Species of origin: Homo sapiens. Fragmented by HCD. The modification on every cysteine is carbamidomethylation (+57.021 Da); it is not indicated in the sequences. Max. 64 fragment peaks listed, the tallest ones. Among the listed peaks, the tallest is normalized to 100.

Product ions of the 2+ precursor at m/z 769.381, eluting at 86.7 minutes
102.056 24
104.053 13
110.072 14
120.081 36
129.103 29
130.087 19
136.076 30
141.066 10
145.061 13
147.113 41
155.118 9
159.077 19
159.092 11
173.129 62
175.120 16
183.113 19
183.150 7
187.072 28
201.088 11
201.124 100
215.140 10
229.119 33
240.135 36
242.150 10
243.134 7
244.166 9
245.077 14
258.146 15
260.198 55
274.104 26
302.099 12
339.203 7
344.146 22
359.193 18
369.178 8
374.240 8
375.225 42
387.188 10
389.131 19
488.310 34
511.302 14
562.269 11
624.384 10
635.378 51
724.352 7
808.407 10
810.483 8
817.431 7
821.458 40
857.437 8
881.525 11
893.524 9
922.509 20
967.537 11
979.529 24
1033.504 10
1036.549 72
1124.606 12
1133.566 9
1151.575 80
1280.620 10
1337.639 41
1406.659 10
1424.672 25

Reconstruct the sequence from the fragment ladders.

Taking the precursor at m/z 769.381 with its charge of 2+, we get a neutral mass of 1536.747 Da.

y fragments, read from the C-terminus, starting with one water and one proton (19.018):
y1 147.113: +128.095 = K
y2 260.198: +113.085 = L/I
y3 375.225: +115.027 = D
y4 488.310: +113.085 = L/I
y5 635.378: +147.068 = F
y6 821.458: +186.080 = W
y7 922.509: +101.051 = T
y8 979.529: +57.020 = G
y9 1036.549: +57.020 = G
y10 1151.575: +115.026 = D
y11 1280.620: +129.045 = E
y12 1337.639: +57.019 = G
y13 1424.672: +87.033 = S
From the final y ion to the whole peptide (MH+): 113.08 = L/I

Here is the b series, read from the N-terminus and starting from a proton (1.007):
b2 201.124: +200.117 = a gap that could be L/I + S, or T + V
b3 258.146: +57.022 = G
b4 387.188: +129.042 = E

Assigned peptide LSGEDGGTWFLDLK, theoretical mass 1536.746 Da. Note that the steps do not separate L from I.

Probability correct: 0.99
Peak assignments: Imm-E = 102.056 | Imm-F = 120.081 | y1-H2O = 129.103 | y1-NH3 = 130.087 | internal GT-H2O = 141.066 | internal SG = 145.061 | y1 = 147.113 | internal GT = 159.077 | Imm-W = 159.092 | a2 = 173.129 | b2-H2O = 183.113 | internal GE = 187.072 | b2 = 201.124 | internal LD = 229.119 | b3-H2O = 240.135 | internal ED = 245.077 | b3 = 258.146 | y2 = 260.198 | internal SGE = 274.104 | internal GED = 302.099 | a4 = 359.193 | b4-H2O = 369.178 | y3 = 375.225 | b4 = 387.188 | internal SGED = 389.131 | y4 = 488.310 | internal WFLD = 562.269 | y5 = 635.378 | y6 = 821.458 | y7 = 922.509 | y8 = 979.529 | y9 = 1036.549 | y10-H2O = 1133.566 | y10 = 1151.575 | y11 = 1280.620 | y12 = 1337.639 | y13-H2O = 1406.659 | y13 = 1424.672